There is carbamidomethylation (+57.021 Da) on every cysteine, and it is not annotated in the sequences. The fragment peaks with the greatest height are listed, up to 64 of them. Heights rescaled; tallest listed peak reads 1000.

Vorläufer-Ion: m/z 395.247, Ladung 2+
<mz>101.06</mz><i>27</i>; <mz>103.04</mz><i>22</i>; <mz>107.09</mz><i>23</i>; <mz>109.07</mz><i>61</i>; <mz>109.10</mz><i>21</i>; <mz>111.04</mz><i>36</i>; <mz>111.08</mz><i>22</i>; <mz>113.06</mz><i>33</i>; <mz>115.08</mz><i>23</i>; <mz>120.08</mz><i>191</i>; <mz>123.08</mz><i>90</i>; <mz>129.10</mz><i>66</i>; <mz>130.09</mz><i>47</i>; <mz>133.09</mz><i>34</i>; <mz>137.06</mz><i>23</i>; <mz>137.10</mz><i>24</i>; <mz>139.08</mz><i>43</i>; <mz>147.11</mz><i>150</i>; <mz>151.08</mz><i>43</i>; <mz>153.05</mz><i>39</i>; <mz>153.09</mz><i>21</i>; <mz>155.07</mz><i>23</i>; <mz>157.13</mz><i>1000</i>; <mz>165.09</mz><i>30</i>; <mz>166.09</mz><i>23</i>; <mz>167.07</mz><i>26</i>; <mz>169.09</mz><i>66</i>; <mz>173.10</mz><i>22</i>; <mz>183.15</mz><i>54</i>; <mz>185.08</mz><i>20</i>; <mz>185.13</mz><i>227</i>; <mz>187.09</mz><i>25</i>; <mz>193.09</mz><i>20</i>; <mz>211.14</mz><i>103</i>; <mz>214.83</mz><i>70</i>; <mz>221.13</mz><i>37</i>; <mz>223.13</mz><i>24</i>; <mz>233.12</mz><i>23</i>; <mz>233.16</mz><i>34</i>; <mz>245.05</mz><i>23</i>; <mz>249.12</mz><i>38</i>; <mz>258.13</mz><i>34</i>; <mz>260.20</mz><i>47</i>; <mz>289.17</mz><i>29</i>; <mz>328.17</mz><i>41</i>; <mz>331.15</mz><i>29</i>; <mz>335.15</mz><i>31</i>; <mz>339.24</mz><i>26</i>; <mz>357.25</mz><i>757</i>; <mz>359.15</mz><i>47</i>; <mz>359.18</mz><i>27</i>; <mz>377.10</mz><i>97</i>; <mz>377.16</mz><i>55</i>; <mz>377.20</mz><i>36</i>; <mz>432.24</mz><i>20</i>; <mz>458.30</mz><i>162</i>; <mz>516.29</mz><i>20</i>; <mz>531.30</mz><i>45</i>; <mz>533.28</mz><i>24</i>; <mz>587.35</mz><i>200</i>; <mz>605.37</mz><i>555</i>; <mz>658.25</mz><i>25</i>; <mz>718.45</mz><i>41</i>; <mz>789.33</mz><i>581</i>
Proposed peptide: ALFTPLK [99%]
Mods: none
Formula: C39H64N8O9
Cleavages seen: 6 of 6
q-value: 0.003
Source protein: Protein transport protein Sec23A (SEC23A, Q15436)
Taxon: Homo sapiens
Measured neutral mass: 788.479 Da
Stretches of unproven order: none
Assignments: 157.13 is a2 | 357.25 is y3 | 605.37 is y5 | 185.13 is b2 | 587.35 is y5-H2O | 120.08 is immonium F | 458.30 is y4 | 147.11 is y1 | 211.14 is int. PL | 129.10 is y1-H2O | 183.15 is int. PL-CO | 130.09 is y1-NH3 | 260.20 is y2 | 718.45 is y6 | 249.12 is int. FT | 221.13 is int. FT-CO | 339.24 is y3-H2O

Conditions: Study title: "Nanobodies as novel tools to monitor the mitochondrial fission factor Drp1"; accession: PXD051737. The origin of the sample is Homo sapiens. Conditions of this sample: strain: U2OS; material: cell lysate pull-down (bound fraction); extract: nanotrap immunoprecipitation. For digestion, trypsin was used. Tandem mass spectra were obtained on Q Exactive HF. Note that fragments of known charge are reported as if singly charged.